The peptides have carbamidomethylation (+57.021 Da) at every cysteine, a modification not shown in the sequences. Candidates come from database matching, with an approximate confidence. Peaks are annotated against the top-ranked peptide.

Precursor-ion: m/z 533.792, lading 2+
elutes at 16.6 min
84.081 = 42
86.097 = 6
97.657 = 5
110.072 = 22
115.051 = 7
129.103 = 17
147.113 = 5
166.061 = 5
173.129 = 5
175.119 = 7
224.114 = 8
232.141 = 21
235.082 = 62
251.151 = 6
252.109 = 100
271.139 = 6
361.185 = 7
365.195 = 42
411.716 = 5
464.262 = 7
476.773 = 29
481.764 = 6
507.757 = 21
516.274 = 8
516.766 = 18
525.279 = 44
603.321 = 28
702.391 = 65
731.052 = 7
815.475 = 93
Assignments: 175.12 is y1 +R | 232.14 is y2 +G | 361.19 is y3 +E | 603.32 is y4 +K(gg) | 702.39 is y5 +V | 815.48 is y6 +L | 476.77 is y7 2+ +H | 252.11 is b2 +NH | 365.20 is b3 +L | 464.26 is b4 +V | 235.08 is b2-NH3 | 224.11 is a2 | 525.28 is precursor-NH3 2+ | 251.15 is HL internal | 86.10 is imm. L/I | 110.07 is imm. H
Interpretation: NHLVK(gg)EGR
Certainty: 0.99
Other candidates: nothing close
Share of listed intensity explained: 78%
Backbone bonds with an ion: 7 of 7
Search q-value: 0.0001
Precursor neutral mass: 1065.569 Da
Residues the ladder does not order: none

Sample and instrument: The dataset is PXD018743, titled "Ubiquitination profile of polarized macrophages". The sample comes from Mus musculus. Sample conditions: material: macrophages; treatment: vehicle (PBS); extract: K-ε-GG ubiquitin remnant peptide enrichment. Proteins were digested with trypsin. The peptide ions were fragmented by HCD; the mass spectrometer was Q Exactive.